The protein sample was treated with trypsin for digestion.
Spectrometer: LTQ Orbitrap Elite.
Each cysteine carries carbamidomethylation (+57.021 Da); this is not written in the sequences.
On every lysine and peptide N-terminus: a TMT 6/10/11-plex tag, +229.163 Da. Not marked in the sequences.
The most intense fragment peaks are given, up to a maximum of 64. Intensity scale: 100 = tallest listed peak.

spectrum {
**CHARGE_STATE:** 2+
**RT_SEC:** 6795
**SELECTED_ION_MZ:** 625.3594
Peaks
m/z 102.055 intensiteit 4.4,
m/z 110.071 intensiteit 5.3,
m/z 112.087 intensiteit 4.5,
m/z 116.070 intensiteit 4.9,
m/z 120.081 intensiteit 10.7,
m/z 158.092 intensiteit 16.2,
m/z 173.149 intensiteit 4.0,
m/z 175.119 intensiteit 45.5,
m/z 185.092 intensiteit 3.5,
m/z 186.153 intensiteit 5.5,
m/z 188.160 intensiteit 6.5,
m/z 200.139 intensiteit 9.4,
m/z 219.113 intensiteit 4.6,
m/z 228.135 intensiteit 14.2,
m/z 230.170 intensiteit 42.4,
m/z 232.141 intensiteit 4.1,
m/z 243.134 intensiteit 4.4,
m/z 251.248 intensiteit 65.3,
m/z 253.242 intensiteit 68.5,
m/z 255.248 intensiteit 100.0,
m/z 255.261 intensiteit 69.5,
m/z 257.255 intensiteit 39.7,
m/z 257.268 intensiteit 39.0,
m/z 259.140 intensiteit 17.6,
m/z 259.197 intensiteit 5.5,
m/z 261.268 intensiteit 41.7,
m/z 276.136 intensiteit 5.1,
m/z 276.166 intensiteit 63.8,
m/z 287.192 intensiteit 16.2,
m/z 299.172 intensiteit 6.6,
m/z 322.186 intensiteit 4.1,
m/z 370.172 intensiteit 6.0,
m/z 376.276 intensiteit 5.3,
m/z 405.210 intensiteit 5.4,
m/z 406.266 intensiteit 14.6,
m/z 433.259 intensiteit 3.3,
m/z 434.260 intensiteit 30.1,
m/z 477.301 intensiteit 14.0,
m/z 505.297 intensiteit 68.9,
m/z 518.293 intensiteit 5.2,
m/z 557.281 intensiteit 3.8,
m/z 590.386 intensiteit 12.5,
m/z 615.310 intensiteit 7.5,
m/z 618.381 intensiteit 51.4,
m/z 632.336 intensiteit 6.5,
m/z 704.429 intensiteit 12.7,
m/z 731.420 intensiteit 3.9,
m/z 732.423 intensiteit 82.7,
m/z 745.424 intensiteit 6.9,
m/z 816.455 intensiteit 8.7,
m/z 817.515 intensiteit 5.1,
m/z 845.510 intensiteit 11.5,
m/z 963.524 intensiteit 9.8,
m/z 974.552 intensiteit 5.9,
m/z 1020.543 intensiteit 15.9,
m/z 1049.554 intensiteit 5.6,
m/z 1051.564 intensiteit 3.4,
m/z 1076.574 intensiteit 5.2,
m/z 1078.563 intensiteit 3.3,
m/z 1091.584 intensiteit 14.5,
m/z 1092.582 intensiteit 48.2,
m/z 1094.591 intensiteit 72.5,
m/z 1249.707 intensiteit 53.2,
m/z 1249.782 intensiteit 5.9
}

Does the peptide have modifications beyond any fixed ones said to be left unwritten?
No reportable modification.

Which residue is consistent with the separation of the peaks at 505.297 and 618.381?
The gap is 113.084, which matches leucine or isoleucine (L/I), residue mass 113.084.

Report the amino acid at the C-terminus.
Arginine, R.

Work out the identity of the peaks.
175.119: y1; 276.166: y2; 405.210: y3; 518.293: y4; 632.336: y5; 745.424: y6; 816.455: y7; 963.524: y8; 287.192: b1; 434.260: b2; 505.297: b3; 618.381: b4; 732.423: b5; 845.510: b6; 974.552: b7; 158.092: y1-17; 259.140: y2-17; 615.310: y5-17; 259.197: a1; 406.266: a2; 477.301: a3; 590.386: a4; 704.429: a5; 817.515: a6; 1249.707: p; 299.172: int(ALN); 102.055: imm. E; 112.087: imm. R-17; 120.081: imm. F; 230.170: tag ion

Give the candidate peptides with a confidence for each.
GFALNLETR 99%